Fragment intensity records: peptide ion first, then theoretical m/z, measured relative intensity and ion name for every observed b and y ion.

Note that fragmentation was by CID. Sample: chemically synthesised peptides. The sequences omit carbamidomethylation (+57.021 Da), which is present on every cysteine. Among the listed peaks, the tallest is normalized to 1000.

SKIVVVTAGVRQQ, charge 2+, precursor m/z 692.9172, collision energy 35
216.134 (44) b2
275.135 (29) y2
329.218 (84) b3
364.239 (11) b7++
380.209 (5) y7++
428.269 (182) b9++
428.287 (182) b4
431.236 (364) y3
479.277 (4) y9++
527.355 (363) b5
530.305 (183) y4
555.853 (46) b11++
585.354 (33) y11++
587.326 (782) y5
619.883 (1000) b12++
626.424 (422) b6
649.401 (146) y12++
658.363 (435) y6
727.471 (216) b7
759.411 (738) y7
798.508 (473) b8
855.530 (150) b9
858.479 (695) y8
954.598 (336) b10
957.548 (502) y9
1056.616 (357) y10
1110.699 (221) b11
1169.700 (211) y11
1238.758 (271) b12

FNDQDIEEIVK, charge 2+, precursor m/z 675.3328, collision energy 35
246.181 (112) y2
262.119 (258) b2
309.179 (1) y5++
359.265 (157) y3
365.721 (1) y6++
377.146 (179) b3
423.234 (2) y7++
487.264 (34) y8++
488.308 (361) y4
505.204 (107) b4
544.777 (58) y9++
601.799 (189) y10++
617.350 (701) y5
620.231 (158) b5
730.435 (414) y6
733.315 (105) b6
845.461 (785) y7
862.358 (69) b7
973.520 (364) y8
991.400 (64) b8
1088.547 (1000) y9
1104.484 (109) b9
1202.590 (72) y10
1203.553 (181) b10

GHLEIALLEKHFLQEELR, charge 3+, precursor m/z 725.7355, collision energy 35
209.126 (1) y3++
219.111 (1) b4++
275.653 (1) b5++
288.203 (118) y2
308.172 (118) b3
311.171 (6) b6++
337.677 (4) y5++
367.713 (5) b7++
394.219 (6) y6++
417.246 (38) y3
424.255 (8) b8++
437.214 (96) b4
467.753 (13) y7++
536.283 (3) y8++
546.288 (51) y4
550.298 (89) b5
600.330 (111) y9++
621.336 (115) b6
621.354 (115) b11++
664.852 (45) y10++
674.347 (104) y5
694.888 (116) b12++
734.420 (79) b7
751.430 (46) b13++
777.936 (146) y12++
787.431 (202) y6
813.454 (386) y13++
815.459 (42) b14++
847.504 (94) b8
869.996 (368) y14++
879.981 (20) b15++
934.499 (1000) y7
934.517 (1000) y15++
976.546 (137) b9
1001.044 (33) b17++
1059.589 (4) y17++
1071.558 (231) y8
1104.641 (36) b10
1199.653 (38) y9
1241.700 (3) b11
1328.696 (27) y10
1388.769 (2) b12
1441.780 (8) y11
1501.853 (3) b13
1554.864 (2) y12
1625.901 (1) y13
1629.911 (1) b14
1738.985 (1) y14